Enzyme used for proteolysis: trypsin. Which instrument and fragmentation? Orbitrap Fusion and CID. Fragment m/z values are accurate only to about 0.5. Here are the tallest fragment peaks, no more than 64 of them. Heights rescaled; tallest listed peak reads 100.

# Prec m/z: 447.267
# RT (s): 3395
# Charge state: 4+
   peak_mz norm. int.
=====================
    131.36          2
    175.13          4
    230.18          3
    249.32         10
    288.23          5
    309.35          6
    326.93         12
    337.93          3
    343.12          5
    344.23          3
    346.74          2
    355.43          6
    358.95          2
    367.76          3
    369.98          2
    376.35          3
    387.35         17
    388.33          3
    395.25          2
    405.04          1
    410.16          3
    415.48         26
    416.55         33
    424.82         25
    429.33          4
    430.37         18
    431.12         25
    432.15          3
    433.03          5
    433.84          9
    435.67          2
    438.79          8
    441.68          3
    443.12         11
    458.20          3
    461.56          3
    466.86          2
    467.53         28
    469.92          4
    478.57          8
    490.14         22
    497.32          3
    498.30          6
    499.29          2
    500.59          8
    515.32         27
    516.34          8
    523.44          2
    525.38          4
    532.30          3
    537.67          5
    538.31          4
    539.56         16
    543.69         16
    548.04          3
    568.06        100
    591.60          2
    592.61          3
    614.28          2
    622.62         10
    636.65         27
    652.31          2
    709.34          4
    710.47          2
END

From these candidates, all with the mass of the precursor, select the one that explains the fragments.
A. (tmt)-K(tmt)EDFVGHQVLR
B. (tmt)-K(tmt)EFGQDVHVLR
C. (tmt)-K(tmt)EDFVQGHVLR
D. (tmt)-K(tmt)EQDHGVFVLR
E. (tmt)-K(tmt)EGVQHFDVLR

Option A: (tmt)-K(tmt)EDFVGHQVLR. b and y ions that find a matching peak: 20 for A, 10 for B, 14 for C, 7 for D and 9 for E.

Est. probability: 90%
Peak annotations:
m/z 175.13: y1
m/z 288.23: y2
m/z 326.93: y5++
m/z 355.43: y6++
m/z 387.35: y3
m/z 388.33: y3 isotope
m/z 416.55: b3++
m/z 424.82: b7+++
m/z 443.12: precursor-H2O++++
m/z 467.53: b8+++
m/z 478.57: y8++
m/z 490.14: b4++
m/z 500.59: b9+++
m/z 515.32: y4
m/z 516.34: y4 isotope
m/z 539.56: b5++
m/z 568.06: b6++
m/z 636.65: b7++
m/z 652.31: y5
m/z 709.34: y6
m/z 710.47: y6 isotope